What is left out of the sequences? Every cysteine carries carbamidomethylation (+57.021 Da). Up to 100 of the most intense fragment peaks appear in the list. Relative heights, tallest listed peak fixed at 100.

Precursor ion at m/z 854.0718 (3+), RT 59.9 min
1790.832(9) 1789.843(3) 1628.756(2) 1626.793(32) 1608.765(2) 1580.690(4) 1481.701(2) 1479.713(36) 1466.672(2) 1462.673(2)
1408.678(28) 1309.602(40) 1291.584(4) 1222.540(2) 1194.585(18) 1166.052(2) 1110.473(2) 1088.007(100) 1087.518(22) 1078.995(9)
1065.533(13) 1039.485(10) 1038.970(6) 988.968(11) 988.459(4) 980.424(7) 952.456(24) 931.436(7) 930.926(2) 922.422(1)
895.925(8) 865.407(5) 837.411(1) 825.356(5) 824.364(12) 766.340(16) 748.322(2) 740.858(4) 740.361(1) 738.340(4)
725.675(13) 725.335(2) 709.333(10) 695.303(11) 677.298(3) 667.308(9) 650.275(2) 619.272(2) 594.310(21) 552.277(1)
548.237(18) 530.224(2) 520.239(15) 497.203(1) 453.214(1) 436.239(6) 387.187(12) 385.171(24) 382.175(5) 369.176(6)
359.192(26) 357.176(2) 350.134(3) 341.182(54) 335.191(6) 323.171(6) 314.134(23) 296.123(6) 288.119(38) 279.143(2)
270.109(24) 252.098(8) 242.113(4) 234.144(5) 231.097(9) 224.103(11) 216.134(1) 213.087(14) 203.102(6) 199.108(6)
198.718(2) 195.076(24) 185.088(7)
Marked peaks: 1309.602 y12 | 288.119 b3 | 1479.713 y14 | 1626.793 y15 | 1408.678 y13 | 359.192 a4 | 270.109 b3-H2O | 952.456 y9 | 385.171 int. PTDA | 314.134 int. PTD | 1087.518 y20++ | 594.310 y6 | 1194.585 y11 | 548.237 int. PTDAY | 213.087 b2-H2O | 1065.533 y10 | 824.364 y8 | 387.187 b4 | 695.303 int. PTDAYF | 709.333 y7 | 231.097 b2 | 1078.995 y20-NH3++ | 203.102 a2 | 199.108 int. PT | 335.191 y3 | 296.123 int. PTD-H2O | 1038.970 y19++ | 369.176 b4-H2O | 436.239 y4 | 234.144 y2 | 382.175 int. AYF | 988.459 y18++ | 1291.584 y12-H2O | 350.134 int. DAY | 1789.843 y16 | 1462.673 y14-NH3 | 497.203 int. DAYF | 922.422 y17-NH3++ | 216.134 y2-H2O | 740.361 y14++ | 453.214 int. AYFA
Likeliest peptide: ETGVPTDAYFAVDEIKDDGTTTSK (very strong)
Mods: none; Molecular formula: C110H170N26O44; Calculated mass: 2559.1864 Da; Protein's organism: Sordaria macrospora

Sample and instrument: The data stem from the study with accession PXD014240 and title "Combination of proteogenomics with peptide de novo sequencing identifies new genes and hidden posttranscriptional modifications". Species of origin: Sordaria macrospora. Conditions of this sample: strain: R19027 (wild type); genotype: wild type; genome: PRJNA391581; material: mycelium; time: 7 days; medium: BMM liquid medium; method: trypsin digestion, pH 8. The proteins were cleaved with trypsin.